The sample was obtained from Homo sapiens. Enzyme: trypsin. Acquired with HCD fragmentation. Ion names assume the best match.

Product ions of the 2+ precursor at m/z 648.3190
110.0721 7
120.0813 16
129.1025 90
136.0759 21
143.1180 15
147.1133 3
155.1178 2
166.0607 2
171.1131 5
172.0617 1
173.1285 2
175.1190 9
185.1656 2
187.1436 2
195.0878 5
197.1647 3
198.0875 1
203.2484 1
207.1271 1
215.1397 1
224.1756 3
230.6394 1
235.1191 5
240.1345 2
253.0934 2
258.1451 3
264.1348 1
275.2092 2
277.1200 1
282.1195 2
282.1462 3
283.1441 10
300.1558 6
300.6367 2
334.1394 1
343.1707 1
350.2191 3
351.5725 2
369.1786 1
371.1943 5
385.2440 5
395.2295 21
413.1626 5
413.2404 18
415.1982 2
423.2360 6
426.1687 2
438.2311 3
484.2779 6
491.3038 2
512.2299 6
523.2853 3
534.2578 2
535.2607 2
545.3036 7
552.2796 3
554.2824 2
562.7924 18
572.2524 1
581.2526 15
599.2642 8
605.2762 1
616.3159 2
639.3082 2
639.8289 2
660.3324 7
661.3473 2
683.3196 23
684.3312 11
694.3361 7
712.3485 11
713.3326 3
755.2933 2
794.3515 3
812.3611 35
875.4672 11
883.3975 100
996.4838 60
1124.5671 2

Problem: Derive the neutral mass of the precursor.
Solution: The value is 1294.623 Da, the product of (m/z − 1.00728) and 2.

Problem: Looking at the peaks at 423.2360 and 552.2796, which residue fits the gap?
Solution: The peaks are 129.0436 apart, matching glutamate (E) with residue mass 129.0426.

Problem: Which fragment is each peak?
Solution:
175.12 y1
423.24 y3
552.28 y4
683.32 y5
812.36 y6
883.40 y7
996.48 y8
562.79 y9^2
172.06 b1
300.16 b2
413.24 b3
484.28 b4
794.35 y6-H2O
554.28 y9-NH3^2
282.15 b2-H2O
395.23 b3-H2O
385.24 a3
639.31 p-H2O^2
120.08 imm F

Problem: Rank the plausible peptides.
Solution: (+42.01)-EKLAEMETFR
Match probability: 99%
Competing matches: none found

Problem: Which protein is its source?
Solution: Ceramide transfer protein (CERT1, Q9Y5P4), residues 159 to 168.

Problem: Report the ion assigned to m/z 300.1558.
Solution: The m/z 300.1558 peak is b2, meaning the first 2 residues (EK), charge 1+.